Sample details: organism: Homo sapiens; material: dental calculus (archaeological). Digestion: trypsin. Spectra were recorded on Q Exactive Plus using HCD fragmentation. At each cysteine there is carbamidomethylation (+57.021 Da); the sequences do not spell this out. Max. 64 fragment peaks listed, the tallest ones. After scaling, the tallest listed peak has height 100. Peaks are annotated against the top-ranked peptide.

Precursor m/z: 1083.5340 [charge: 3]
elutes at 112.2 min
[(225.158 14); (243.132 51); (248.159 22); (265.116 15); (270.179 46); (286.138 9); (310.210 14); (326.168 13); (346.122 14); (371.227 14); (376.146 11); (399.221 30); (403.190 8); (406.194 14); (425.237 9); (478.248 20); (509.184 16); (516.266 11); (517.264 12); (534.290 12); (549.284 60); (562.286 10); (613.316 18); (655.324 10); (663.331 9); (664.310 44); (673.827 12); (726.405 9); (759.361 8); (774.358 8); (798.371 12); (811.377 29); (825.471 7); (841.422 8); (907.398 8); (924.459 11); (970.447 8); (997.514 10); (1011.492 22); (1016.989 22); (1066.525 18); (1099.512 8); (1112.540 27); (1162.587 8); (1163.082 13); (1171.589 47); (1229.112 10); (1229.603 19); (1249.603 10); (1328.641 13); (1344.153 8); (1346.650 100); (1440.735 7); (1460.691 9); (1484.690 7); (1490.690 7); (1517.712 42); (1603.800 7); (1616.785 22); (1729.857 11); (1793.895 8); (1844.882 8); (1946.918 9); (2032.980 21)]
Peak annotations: 1346.65 (y12), 549.28 (y5), 243.13 (internal LE), 1171.59 (y22++), 270.18 (b3), 664.31 (y6), 1517.71 (y14), 399.22 (b4), 811.38 (y7), 1112.54 (y10), 1016.99 (y19++), 248.16 (y2), 1011.49 (y9), 1616.79 (y15), 2032.98 (y19), 478.25 (y4), 1229.60 (y23++ 13C), 1066.53 (y20++), 613.32 (internal PIVSTD), 509.18 (internal YTED), 265.12 (internal YT), 310.21 (internal PIV), 371.23 (a4), 406.19 (y7++), 346.12 (internal TED), 326.17 (internal DPI), 1163.08 (y22-NH3++), 1328.64 (y12-H2O), 673.83 (y12++), 534.29 (a5), 924.46 (y8), 1729.86 (y16), 1229.11 (y23++), 562.29 (b5), 1249.60 (y11), 425.24 (internal DPIV), 1460.69 (y13), 663.33 (b6), 774.36 (b7-H2O), 1162.59 (y22-H2O++), 907.40 (b8), 759.36 (y14++), 1844.88 (y17), 1344.15 (y25++)
ID: GVLEYTEDPIVSTDIVGNPHTSIFDATETK - confident
Molecular formula: C143H222N34O52; Theoretical neutral mass: 3247.5772 Da; Error: +0.9 ppm; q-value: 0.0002; Residues the ladder does not order: G1-L3, P9-I10, S12-T13, T27-E28, T29-K30